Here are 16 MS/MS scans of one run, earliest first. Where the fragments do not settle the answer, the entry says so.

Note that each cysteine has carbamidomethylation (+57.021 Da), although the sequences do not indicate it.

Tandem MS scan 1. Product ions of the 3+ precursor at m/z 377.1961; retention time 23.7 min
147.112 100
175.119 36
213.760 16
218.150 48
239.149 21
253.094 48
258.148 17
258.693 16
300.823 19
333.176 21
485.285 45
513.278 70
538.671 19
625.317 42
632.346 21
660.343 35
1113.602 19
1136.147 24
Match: VRQEFHDAK
Chance of being right: 95%
Fragment assignments:
147.112  y1
218.150  y2
239.149  b2-NH3
253.094  int(HD)
333.176  y3
485.285  a4
513.278  b4
632.346  a5
660.343  b5

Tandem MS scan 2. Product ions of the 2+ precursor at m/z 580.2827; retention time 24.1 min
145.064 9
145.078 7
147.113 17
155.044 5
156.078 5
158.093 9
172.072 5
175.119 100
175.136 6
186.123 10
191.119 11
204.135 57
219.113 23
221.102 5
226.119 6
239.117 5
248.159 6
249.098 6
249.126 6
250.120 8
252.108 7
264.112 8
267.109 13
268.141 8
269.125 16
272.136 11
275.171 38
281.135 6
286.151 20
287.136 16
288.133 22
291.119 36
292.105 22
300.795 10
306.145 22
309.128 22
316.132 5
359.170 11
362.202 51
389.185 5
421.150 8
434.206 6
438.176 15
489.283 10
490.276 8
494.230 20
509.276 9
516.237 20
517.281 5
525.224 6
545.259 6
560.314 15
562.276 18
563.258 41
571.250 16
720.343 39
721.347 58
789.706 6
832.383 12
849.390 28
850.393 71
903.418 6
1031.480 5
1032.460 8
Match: no reliable match

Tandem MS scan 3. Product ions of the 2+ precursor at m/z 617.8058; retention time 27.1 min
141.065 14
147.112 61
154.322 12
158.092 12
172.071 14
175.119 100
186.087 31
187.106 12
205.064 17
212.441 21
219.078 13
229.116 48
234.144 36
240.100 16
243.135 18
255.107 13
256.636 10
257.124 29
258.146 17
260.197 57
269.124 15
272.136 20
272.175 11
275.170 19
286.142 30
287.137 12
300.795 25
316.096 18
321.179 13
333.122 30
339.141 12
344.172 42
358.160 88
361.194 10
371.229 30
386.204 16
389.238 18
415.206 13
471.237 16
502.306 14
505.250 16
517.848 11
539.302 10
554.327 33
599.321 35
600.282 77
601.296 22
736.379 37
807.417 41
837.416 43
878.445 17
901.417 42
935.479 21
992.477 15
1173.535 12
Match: no reliable match

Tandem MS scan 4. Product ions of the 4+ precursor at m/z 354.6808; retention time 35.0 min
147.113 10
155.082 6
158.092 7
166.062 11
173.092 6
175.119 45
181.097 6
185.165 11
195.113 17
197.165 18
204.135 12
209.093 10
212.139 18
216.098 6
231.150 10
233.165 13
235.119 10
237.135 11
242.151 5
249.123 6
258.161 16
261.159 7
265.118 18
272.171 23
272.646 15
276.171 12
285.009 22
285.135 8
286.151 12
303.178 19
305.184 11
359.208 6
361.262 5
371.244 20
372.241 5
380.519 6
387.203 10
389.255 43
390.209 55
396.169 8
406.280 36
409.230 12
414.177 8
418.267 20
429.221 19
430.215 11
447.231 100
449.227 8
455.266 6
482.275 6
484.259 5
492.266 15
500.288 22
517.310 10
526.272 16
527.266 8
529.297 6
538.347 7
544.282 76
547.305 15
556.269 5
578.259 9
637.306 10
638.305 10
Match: no peptide assigned

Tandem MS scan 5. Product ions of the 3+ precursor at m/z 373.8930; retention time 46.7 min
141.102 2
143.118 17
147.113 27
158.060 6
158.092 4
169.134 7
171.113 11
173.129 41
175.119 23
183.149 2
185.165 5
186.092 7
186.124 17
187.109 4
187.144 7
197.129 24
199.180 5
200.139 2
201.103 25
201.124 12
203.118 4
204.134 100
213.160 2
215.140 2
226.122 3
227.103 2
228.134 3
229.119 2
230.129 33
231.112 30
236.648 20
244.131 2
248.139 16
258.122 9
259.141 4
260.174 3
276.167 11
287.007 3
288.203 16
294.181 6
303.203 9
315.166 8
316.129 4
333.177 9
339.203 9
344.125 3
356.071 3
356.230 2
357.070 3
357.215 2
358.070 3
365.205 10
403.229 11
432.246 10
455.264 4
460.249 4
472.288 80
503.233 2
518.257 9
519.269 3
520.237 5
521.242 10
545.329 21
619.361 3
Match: AKHPLIGDIR
Chance of being right: 65%
Could also be: none of these (35%)
Fragment assignments:
158.092  y1-NH3
175.119  y1
200.139  b2
288.203  y2
403.229  y3
460.249  y4

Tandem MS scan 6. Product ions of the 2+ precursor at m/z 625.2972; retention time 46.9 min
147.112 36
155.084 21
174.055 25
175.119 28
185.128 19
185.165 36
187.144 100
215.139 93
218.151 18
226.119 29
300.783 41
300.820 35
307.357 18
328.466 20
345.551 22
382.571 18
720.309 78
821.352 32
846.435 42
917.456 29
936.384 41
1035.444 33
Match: TLVDTPCSSNR
Chance of being right: 95%
Fragment assignments:
175.119  y1
187.144  a2
215.139  b2
720.309  y6
821.352  y7
936.384  y8
1035.444  y9

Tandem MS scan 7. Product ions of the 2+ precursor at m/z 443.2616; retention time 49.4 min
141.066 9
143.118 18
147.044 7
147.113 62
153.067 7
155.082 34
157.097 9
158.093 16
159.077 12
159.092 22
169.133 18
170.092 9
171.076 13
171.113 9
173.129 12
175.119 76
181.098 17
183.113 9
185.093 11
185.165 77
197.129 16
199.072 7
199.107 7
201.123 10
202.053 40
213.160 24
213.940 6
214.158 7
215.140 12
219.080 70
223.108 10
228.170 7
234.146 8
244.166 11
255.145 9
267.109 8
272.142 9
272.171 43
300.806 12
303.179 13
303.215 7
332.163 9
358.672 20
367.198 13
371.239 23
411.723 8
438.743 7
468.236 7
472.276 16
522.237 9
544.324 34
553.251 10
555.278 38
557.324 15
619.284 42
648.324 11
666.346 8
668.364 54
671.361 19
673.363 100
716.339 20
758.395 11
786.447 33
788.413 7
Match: VLEQLQR
Chance of being right: 65%
Could also be: none of these (35%)
Fragment assignments:
158.093  y1-NH3
175.119  y1
185.165  a2
213.160  b2
303.179  y2
544.324  y4
673.363  y5
786.447  y6

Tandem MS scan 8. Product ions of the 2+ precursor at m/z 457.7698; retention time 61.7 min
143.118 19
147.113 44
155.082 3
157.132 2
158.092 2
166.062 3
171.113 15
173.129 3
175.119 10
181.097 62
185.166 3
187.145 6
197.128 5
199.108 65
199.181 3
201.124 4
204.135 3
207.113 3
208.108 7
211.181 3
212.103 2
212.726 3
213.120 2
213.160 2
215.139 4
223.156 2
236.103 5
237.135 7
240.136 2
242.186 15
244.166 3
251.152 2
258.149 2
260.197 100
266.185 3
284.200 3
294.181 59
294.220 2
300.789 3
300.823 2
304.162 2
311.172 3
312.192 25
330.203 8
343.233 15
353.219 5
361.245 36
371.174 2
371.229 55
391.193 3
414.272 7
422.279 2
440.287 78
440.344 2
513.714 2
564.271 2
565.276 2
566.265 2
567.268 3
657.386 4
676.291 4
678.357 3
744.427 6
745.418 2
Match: not identified

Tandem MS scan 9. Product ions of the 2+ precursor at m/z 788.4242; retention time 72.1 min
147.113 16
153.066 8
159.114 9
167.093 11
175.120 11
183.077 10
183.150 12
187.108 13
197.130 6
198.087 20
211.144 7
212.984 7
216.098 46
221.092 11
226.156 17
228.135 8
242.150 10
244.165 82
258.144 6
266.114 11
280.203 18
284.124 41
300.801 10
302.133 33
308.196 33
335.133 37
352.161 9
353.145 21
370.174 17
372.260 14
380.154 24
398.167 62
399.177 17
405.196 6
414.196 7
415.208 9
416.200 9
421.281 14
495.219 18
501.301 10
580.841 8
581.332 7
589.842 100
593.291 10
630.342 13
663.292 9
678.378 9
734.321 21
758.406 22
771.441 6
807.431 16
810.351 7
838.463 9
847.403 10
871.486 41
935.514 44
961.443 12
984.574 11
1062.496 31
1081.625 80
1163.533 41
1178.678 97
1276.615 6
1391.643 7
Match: unidentified

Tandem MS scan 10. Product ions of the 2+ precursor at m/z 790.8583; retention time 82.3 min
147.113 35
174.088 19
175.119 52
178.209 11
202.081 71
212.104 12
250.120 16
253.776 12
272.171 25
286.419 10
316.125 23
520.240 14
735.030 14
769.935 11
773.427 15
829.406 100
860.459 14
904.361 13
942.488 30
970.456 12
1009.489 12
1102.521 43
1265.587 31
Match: NSNYCLPSYTAYK
Chance of being right: 95%
Fragment assignments:
147.113  y1
174.088  a2
202.081  b2
316.125  b3
520.240  int(PSYTA)
829.406  y7
942.488  y8
1102.521  y9
1265.587  y10

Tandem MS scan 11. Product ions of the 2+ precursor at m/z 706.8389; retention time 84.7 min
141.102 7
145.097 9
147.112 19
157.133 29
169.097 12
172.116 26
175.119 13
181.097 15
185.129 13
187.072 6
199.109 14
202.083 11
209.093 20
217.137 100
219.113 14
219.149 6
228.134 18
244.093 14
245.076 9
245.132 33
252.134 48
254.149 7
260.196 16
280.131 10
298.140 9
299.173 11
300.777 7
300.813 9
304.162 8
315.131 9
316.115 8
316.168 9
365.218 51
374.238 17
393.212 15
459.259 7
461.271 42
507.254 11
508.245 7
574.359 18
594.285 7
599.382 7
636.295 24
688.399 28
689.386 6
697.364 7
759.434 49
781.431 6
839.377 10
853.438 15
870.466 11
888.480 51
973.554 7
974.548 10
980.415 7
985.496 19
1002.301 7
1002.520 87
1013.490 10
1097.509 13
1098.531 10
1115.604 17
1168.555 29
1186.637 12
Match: no reliable match
Some peaks fit a peptide that may have been co-isolated: EPALNEANLSNLK (2+, m/z 706.87): y1 147.112, y2 260.196, b3 298.140, y3 374.238, y4 461.271, y5 574.359, y6 688.399, y7 759.434, y8 888.480, y9 1002.520, y10 1115.604, y11 1186.637

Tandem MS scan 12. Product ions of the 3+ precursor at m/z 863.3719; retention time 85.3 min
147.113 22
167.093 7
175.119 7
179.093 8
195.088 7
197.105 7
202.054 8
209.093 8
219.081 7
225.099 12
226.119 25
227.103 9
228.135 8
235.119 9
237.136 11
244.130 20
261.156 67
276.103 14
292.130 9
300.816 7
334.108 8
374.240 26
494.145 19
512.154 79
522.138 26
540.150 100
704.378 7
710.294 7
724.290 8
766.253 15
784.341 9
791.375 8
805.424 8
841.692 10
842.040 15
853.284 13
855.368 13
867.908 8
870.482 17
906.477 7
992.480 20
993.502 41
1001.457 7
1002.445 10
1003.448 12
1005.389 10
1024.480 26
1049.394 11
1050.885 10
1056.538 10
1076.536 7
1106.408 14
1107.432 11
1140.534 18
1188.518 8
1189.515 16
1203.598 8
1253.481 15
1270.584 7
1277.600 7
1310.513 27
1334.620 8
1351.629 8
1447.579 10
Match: unknown

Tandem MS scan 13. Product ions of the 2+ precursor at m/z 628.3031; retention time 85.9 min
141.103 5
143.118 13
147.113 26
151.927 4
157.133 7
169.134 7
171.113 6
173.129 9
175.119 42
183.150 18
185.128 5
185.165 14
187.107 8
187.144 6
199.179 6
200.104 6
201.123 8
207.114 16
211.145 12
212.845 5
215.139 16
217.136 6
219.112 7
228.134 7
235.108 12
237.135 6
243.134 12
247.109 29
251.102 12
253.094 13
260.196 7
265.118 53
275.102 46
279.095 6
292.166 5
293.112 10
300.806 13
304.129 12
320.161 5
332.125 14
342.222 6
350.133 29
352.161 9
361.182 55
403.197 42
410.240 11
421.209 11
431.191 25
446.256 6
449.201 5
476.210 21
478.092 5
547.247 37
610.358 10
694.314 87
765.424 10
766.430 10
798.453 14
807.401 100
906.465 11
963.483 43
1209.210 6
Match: unidentified

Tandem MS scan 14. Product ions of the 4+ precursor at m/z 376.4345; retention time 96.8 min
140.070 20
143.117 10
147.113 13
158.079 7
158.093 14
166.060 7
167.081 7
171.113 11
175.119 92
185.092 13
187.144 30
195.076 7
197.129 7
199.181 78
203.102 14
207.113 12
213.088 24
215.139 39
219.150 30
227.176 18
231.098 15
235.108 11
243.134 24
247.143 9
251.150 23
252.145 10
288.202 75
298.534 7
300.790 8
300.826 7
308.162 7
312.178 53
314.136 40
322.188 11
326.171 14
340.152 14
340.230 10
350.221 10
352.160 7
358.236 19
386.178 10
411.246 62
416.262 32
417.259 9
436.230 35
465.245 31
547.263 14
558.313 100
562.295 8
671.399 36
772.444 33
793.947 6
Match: unknown

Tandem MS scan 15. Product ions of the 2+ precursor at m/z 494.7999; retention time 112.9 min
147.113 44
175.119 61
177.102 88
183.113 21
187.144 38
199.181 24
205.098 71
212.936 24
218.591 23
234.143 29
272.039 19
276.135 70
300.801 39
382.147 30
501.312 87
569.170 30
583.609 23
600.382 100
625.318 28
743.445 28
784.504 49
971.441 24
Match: GFALVGLGVR
Chance of being right: 85%
Could also be: none of these (15%)
Fragment assignments:
175.119  y1
177.102  a2
205.098  b2
276.135  b3
501.312  y5
600.382  y6
784.504  y8

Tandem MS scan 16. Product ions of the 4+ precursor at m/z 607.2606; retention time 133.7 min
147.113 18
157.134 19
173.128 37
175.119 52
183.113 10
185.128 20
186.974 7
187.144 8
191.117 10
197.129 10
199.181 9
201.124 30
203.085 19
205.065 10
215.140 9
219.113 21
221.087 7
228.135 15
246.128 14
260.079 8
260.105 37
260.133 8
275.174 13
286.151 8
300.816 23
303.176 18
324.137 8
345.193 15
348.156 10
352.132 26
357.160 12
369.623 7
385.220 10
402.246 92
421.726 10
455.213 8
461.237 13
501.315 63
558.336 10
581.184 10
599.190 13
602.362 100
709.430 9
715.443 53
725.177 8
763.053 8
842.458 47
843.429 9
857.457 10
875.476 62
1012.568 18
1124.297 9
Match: unknown

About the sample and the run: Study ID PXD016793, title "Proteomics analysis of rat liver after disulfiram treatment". Species: Rattus norvegicus. Experimental condition: strain: Sprague-Dawley; material: liver; treatment: disulfiram; dose: 100 mg/kg body weight; medium: standard diet; time: 12 weeks. The protease here was trypsin. Instrument: Q Exactive; fragmentation: HCD.